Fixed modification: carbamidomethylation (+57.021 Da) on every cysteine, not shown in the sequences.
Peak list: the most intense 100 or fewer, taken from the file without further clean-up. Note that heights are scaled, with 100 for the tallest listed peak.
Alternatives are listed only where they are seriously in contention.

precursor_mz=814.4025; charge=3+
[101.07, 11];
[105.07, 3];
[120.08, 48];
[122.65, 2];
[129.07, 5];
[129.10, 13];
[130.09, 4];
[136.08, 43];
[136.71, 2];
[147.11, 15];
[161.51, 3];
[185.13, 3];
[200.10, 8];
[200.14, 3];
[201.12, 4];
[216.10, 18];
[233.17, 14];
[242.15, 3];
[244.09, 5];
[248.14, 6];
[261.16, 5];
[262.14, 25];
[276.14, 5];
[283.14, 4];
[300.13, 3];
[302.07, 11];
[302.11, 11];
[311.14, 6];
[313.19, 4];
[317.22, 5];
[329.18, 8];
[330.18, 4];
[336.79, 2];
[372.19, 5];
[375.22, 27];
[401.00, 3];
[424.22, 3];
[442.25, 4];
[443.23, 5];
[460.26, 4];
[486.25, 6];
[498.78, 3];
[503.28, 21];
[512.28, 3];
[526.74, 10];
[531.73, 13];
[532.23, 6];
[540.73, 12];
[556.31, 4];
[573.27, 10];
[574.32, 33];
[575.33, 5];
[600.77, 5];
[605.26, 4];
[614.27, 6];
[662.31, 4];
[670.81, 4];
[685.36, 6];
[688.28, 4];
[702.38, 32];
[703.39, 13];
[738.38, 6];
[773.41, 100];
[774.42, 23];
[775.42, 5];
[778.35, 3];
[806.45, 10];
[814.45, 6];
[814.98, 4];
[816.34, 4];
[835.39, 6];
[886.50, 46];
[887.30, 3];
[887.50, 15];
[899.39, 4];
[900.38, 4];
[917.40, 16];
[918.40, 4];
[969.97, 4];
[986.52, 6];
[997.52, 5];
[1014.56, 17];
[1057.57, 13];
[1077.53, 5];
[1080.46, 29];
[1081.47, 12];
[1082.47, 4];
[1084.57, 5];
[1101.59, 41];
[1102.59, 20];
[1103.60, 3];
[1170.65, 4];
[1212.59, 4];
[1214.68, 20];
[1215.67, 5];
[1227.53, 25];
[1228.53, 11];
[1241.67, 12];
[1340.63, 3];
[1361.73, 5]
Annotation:
y1 +K	147.11
y2 +D	262.14
y3 +L	375.22
y4 +Q	503.28
y5 +A	574.32
y6 +Q	702.38
y7 +A	773.41
y8 +L	886.50
y9 +Q	1014.56
y10 +S	1101.59
y11 +L	1214.68
y12 +F	1361.73
b2 +GA	129.07
b3 +D	244.09
b6 +SNK	573.27
b7 +D	688.28
b8 +Q	816.34
b9 +T	917.40
b10 +Y	1080.46
b10^2+	540.73
b11 +F	1227.53
b11^2+	614.27
b12 +L	1340.63
b12^2+	670.81
b14^2+ +SQ	778.35
b18^2+	969.97
y1-18	129.10
y1-17	130.09
y4-17	486.25
y5-18	556.31
y6-17	685.36
y9-17	997.52
y9-18^2+	498.78
y10-17	1084.57
b9-18	899.39
b9-17	900.38
b10-18^2+	531.73
b10-17^2+	532.23
b11-18^2+	605.26
b12-17^2+	662.31
a2	101.07
a3	216.10
LA internal	185.13
AQ internal	200.10
LS internal	201.12
FL-28 internal	233.17
QL internal	242.15
FL internal	261.16
YF-28 internal	283.14
YF internal	311.14
QLA internal	313.19
LSQ internal	329.18
YFL internal	424.22
F immonium	120.08
Y immonium	136.08
y5 isotope	575.33
y6 isotope	703.39
y7 isotope	774.42
y8 isotope	887.50
b9 isotope	918.40
b10 isotope	1081.47
b10 2nd isotope	1082.47
y10 isotope	1102.59
y10 2nd isotope	1103.60
b11 isotope	1228.53
Proposed peptides:
1. GADSNKDQTYFLSQLAQAQLDK (0.99)
Mods: none
Formula: C105H165N29O38
Calculated monoisotopic mass: 2440.1870 Da
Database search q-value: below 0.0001
Species: Liquorilactobacillus hordei
Precursor neutral mass: 2440.186 Da
Residues the ladder does not order: G1-A2, S4-K6

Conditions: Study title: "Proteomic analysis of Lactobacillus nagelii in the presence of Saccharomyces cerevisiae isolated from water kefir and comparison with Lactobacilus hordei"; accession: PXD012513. Cultures TCA-precipitated, acetone washed, urea lysis with glass-bead disruption, DTT reduction, chloroacetamide alkylation, trypsin digestion, C18 desalting; nanoLC C18 120 min gradient on Q Exactive HF, data-dependent HCD, label-free. Recorded for this sample: organism: Liquorilactobacillus hordei; strain: TMW 1.1822; material: whole culture cells; treatment: none (single culture); time: 10 hour; medium: water kefir medium. The enzyme used for digestion was trypsin. Instrument = Q Exactive HF; fragmentation = HCD.